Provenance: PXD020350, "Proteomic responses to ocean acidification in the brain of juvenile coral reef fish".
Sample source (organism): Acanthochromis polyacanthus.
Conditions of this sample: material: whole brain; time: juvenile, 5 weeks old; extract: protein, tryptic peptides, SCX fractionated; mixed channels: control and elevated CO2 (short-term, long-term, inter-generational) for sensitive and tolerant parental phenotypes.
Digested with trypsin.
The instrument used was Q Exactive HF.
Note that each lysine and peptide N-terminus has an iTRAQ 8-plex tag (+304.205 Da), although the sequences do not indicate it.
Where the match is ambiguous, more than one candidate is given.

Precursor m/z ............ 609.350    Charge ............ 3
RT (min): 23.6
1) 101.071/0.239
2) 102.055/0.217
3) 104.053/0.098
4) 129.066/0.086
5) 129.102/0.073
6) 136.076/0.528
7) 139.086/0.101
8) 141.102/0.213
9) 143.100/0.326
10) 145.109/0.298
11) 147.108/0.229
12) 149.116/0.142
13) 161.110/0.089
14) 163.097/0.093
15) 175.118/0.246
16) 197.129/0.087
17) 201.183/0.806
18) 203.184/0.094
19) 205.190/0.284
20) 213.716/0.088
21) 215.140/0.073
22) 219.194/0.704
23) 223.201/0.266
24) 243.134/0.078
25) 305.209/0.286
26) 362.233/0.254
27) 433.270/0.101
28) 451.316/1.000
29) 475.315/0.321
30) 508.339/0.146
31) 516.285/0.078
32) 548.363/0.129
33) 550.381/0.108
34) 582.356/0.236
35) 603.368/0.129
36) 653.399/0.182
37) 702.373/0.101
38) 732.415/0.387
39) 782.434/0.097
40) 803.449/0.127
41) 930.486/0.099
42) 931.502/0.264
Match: GLQEAQLEAMK
Estimated confidence: 0.99
PTMs: only the fixed ones
Theoretical neutral mass: 1825.0229 Da
Intensity explained: 40%
Backbone bonds with an ion: 10 of 10
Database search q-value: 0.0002
Order taken from the database: none
What each peak is:
mz,ion
451.316,y1
732.415,b4
475.315,b2
305.209,whole tag
931.502,b6
362.233,b1
101.071,imm(Q)
582.356,y2
102.055,imm(E)
653.399,y3
603.368,b3
803.449,b5
104.053,imm(M)
782.434,y4